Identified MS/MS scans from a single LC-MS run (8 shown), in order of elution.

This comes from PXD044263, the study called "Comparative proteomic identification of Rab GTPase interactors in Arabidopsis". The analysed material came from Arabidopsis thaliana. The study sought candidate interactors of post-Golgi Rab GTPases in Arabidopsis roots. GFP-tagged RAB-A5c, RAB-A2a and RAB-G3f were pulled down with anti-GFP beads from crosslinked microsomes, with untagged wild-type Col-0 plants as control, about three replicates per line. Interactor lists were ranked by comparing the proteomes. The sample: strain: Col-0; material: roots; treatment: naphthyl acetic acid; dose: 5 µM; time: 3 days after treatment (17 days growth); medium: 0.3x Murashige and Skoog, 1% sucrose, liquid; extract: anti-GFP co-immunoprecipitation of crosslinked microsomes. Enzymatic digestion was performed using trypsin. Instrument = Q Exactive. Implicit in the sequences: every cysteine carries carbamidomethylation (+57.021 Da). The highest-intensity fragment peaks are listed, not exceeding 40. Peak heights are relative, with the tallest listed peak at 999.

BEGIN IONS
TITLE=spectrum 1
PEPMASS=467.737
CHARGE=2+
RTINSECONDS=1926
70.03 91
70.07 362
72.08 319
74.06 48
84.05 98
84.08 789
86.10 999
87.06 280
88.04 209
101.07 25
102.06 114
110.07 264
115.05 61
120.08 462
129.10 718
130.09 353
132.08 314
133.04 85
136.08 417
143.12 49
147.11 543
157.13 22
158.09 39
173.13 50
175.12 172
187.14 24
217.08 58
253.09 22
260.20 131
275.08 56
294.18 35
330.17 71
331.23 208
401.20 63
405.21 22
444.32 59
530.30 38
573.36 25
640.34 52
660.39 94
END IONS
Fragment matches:
147.11,y1 +K
260.20,y2 +L
331.23,y3 +A
444.32,y4 +I
573.36,y5 +E
660.39,y6 +S
275.08,b2 +NC
129.10,y1-H2O
130.09,y1-NH3
87.06,a1
330.17,int(SEI)
401.20,int(SEIA)
84.05,imm(E-H2O)
84.08,imm(K-NH3)
86.10,imm(L/I)
102.06,imm(E)
133.04,imm(C(cam))
Sequence: NCSEIALK (99%)
PTMs: only the fixed ones | Backbone bonds with an ion: 6 of 7 | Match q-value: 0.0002 | Order taken from the database: N1-C2

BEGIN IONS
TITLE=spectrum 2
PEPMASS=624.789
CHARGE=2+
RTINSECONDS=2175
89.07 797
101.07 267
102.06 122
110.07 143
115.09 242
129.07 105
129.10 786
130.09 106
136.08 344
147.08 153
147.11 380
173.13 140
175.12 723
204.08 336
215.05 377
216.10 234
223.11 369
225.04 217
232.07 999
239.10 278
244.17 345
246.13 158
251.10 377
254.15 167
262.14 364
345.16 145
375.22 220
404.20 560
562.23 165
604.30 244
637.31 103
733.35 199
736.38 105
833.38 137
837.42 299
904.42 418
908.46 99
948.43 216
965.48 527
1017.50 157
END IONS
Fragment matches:
147.11,y1 +K
244.17,y2 +P
404.20,y3 +C
833.38,y7
904.42,y8 +A
1017.50,y9 +L
232.07,b2 +AC
345.16,b3 +L
129.10,y1-H2O
130.09,y1-NH3
204.08,a2
Sequence: ACLADTNVCPK (99%)
PTMs: only the fixed ones | Backbone bonds with an ion: 6 of 10 | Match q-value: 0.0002 | Order taken from the database: A1-C2, D5-V8

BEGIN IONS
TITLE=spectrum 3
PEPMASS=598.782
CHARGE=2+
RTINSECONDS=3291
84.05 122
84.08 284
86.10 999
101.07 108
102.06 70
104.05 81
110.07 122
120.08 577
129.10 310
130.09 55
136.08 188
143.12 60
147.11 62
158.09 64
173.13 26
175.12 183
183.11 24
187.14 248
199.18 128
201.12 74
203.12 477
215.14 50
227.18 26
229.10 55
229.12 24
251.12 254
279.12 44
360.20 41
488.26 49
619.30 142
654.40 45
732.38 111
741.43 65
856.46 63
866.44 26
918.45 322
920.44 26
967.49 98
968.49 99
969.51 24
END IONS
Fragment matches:
175.12,y1 +R
360.20,y4 +AGG
488.26,y5 +Q
619.30,y6 +M
732.38,y7 +L
918.45,y9 +GE
279.12,b2 +FM
158.09,y1-NH3
251.12,a2
84.05,imm(E-H2O)
86.10,imm(L/I)
101.07,imm(Q)
102.06,imm(E)
104.05,imm(M)
120.08,imm(F)
Sequence: FMGELMQAGGR (99%)
PTMs: none | Backbone bonds with an ion: 6 of 10 | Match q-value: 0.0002 | Order taken from the database: F1-M2, G3-E4, A8-G10

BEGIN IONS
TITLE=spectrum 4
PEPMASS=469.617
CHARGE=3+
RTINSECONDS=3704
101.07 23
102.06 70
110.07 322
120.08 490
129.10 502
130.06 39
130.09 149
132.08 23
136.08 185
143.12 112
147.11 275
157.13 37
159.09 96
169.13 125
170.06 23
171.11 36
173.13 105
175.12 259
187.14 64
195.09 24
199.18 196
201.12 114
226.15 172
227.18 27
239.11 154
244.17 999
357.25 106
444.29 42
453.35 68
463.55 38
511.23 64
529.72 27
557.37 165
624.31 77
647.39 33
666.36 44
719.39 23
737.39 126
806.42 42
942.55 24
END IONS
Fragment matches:
147.11,y1 +K
244.17,y2 +P
357.25,y3 +L
557.37,y5 +SL
942.55,y9
647.39,y12++ +LTH
227.18,b2 +LL
666.36,b6
737.39,b7 +A
129.10,y1-H2O
130.09,y1-NH3
226.15,y2-H2O
719.39,b7-H2O
199.18,a2
173.13,int(LS-CO)
201.12,int(LS)
239.11,int(TH)
110.07,imm(H)
Sequence: LLTHSNALSLLPK (99%)
PTMs: none | Backbone bonds with an ion: 9 of 12 | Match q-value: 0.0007 | Order taken from the database: T3-H4, S5-N6, S9-L10

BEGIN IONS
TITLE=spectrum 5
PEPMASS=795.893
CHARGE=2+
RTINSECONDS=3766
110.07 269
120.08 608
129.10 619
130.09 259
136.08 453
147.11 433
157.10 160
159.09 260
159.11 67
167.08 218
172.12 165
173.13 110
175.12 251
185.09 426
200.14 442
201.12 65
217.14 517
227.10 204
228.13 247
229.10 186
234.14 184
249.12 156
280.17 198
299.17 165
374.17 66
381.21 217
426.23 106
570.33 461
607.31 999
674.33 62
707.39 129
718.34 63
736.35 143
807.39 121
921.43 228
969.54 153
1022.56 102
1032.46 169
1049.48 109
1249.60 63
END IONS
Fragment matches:
147.11,y1 +K
234.14,y2 +S
381.21,y3 +F
607.31,y5 +PE
736.35,y6 +E
807.39,y7 +A
921.43,y8 +N
1049.48,y9 +Q
1249.60,y11 +SI
129.10,y1-H2O
130.09,y1-NH3
718.34,y6-H2O
1032.46,y9-NH3
217.14,a2
157.10,int(PS-CO)
167.08,int(PS-H2O)
173.13,int(SI-CO)
185.09,int(PS)
201.12,int(SI)
227.10,int(EP)
374.17,int(PEF)
426.23,int(PSIQ)
120.08,imm(F)
Sequence: MLPSIQNAEPEFSK (99%)
PTMs: none | Backbone bonds with an ion: 9 of 13 | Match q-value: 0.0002 | Order taken from the database: M1-P3, S4-I5, P10-E11

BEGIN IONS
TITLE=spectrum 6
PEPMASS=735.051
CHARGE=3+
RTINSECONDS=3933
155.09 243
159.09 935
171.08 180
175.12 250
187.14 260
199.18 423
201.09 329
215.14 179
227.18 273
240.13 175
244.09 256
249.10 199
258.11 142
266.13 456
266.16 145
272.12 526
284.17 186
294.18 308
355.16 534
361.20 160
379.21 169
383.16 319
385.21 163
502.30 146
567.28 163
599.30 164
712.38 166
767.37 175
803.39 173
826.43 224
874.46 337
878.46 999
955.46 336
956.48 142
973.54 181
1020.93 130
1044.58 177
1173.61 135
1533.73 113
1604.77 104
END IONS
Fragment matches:
294.18,y2 +FK
878.46,y8
266.13,b2 +HQ
379.21,b3 +I
599.30,b5 +YG
712.38,b6 +L
826.43,b7 +N
955.46,b8 +E
249.10,b2-NH3
361.20,b3-H2O
Sequence: HQIYGLNELEKPEGTSIFK (90%)
PTMs: none | Backbone bonds with an ion: 8 of 18 | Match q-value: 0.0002 | Order taken from the database: H1-Q2, Y4-G5, L9-K11, P12-I17, F18-K19

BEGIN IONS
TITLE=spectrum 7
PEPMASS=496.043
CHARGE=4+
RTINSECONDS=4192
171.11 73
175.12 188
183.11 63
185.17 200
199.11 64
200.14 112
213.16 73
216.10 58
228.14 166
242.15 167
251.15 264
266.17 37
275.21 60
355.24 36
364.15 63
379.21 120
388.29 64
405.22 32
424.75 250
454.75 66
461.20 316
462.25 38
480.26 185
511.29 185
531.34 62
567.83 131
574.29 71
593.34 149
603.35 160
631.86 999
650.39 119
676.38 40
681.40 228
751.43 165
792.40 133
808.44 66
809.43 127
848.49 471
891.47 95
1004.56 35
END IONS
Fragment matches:
275.21,y2 +KK
388.29,y3 +I
650.39,y5 +FD
751.43,y6 +T
848.49,y7 +P
424.75,y7++
251.15,b2 +LH
379.21,b3 +Q
480.26,b4 +T
593.34,b5 +L
808.44,b7 +TN
462.25,b4-H2O
676.38,b6-H2O
364.15,int(TFD)
461.20,int(PTFD)
574.29,int(PTFDI)
Sequence: LHQTLTNIVIPTFDIKK (99%)
PTMs: none | Backbone bonds with an ion: 10 of 16 | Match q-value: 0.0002 | Order taken from the database: L1-H2, T6-N7, I8-I10, F13-D14

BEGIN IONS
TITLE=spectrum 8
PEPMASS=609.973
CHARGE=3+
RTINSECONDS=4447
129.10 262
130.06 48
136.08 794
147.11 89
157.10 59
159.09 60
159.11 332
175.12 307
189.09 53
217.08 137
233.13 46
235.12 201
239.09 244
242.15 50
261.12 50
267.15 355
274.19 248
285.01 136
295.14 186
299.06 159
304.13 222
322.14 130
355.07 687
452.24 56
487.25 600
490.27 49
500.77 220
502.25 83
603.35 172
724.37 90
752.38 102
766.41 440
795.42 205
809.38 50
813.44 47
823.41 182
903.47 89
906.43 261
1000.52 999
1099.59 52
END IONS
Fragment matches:
175.12,y1 +R
274.19,y2 +V
490.27,y4 +SE
603.35,y5 +I
766.41,y6 +Y
903.47,y7 +H
452.24,y7++
1000.52,y8 +P
500.77,y8++
1099.59,y9 +V
261.12,b2 +YP
233.13,a2
189.09,int(SE-CO)
217.08,int(SE)
235.12,int(PH)
267.15,int(FF-CO)
295.14,int(FF)
304.13,int(SSF-H2O)
322.14,int(SSF)
136.08,imm(Y)
Sequence: YPSSFFVPHYISEVR (99%)
PTMs: none | Backbone bonds with an ion: 9 of 14 | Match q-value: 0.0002 | Order taken from the database: Y1-P2, S3-F6, S12-E13